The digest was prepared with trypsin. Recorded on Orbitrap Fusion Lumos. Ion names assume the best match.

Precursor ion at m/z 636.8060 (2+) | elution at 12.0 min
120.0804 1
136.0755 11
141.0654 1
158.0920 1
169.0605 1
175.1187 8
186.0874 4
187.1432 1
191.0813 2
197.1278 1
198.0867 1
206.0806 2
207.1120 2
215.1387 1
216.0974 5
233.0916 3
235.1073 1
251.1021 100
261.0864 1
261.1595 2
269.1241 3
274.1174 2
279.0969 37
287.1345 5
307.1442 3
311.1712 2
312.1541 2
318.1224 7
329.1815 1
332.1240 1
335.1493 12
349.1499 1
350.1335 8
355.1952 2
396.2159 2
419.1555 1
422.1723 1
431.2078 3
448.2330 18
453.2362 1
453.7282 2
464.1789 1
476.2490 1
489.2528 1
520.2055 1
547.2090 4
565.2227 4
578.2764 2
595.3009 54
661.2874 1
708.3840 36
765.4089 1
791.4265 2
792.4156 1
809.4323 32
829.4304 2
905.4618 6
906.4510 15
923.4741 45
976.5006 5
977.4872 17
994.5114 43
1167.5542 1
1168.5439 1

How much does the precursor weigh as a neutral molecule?
The calculation (m/z − 1.00728) × 2 returns 1271.597 Da.

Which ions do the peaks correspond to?
175.12 (y1 +R); 335.15 (y2 +C[Carbamidomethyl]); 448.23 (y3 +I); 595.30 (y4 +F); 708.38 (y5 +L); 809.43 (y6 +T); 923.47 (y7 +N); 994.51 (y8 +A); 279.10 (b2 +DY); 350.13 (b3 +A); 464.18 (b4 +N); 565.22 (b5 +T); 158.09 (y1-17); 318.12 (y2-17); 431.21 (y3-17); 578.28 (y4-17); 791.43 (y6-18); 396.22 (y6-18^2); 905.46 (y7-18); 906.45 (y7-17); 453.24 (y7-18^2); 453.73 (y7-17^2); 976.50 (y8-18); 977.49 (y8-17); 261.09 (b2-18); 332.12 (b3-18); 547.21 (b5-18); 661.29 (b6-17); 251.10 (a2); 186.09 (int(AN)); 187.14 (int(TL-28)); 197.13 (int(TL-18)); 198.09 (int(NT-18)); 207.11 (int(YA-28)); 215.14 (int(TL)); 216.10 (int(NT)); 235.11 (int(YA)); 261.16 (int(LF)); 269.12 (int(ANT-18)); 287.13 (int(ANT)); 311.17 (int(NTL-18)); 329.18 (int(NTL)); 349.15 (int(YAN)); 476.25 (int(NTLF)); 120.08 (immonium F); 136.08 (immonium Y)

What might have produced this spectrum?
DYANTLFIC[Carbamidomethyl]R, almost certain

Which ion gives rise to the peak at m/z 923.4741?
The peak at m/z 923.4741 comes from y7, that is, the last 7 residues (NTLFICR), charge 1+.